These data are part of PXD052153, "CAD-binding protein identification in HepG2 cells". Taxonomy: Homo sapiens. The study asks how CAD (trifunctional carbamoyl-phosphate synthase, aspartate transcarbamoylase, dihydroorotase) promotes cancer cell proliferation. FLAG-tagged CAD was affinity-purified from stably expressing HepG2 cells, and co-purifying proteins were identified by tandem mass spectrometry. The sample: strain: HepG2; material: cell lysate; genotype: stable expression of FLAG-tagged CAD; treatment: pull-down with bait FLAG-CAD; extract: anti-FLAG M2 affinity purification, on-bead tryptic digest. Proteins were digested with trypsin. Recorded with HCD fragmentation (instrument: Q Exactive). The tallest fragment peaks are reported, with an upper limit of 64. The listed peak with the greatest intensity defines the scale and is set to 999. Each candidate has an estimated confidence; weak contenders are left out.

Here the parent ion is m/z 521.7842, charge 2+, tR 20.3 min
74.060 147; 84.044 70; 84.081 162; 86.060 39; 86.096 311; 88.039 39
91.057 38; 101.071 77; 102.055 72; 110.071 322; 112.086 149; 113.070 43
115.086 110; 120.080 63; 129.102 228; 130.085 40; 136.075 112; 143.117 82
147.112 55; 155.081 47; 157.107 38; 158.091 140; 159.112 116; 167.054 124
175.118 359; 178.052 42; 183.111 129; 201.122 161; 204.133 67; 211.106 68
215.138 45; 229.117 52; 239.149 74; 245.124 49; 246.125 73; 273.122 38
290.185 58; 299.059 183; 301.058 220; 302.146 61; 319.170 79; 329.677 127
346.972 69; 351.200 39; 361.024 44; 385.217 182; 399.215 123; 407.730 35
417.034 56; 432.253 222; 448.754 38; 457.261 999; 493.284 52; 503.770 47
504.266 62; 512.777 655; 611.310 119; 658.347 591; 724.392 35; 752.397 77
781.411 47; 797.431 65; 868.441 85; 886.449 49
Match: EVRPELGSR
Estimated probability: 0.99
Molecular formula: C43H75N15O15; Theoretical neutral mass: 1041.5567 Da; Error: -2.7 ppm; Intensity explained: 59%; Bond coverage: 7 of 8; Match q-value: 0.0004; Precursor neutral mass: 1041.554 Da; Specificity: one end was not made by the enzyme; Stretches of unproven order: P4-E5
Peaks accounted for: 84.044 = E-18 immonium, 86.096 = L/I immonium, 102.055 = a1, 112.086 = R-17 immonium, 157.107 = y1-18, 158.091 = y1-17, 175.118 = y1, 201.122 = a2, 211.106 = b2-18, 229.117 = b2, 245.124 = y2-17, 302.146 = y3-17, 319.170 = y3, 329.677 = y6^2+, 385.217 = b3, 399.215 = y7-17^2+, 407.730 = y7^2+, 432.253 = y4, 457.261 = y8^2+, 512.777 = precursor-18^2+, 611.310 = b5, 658.347 = y6, 724.392 = b6, 781.411 = b7, 868.441 = b8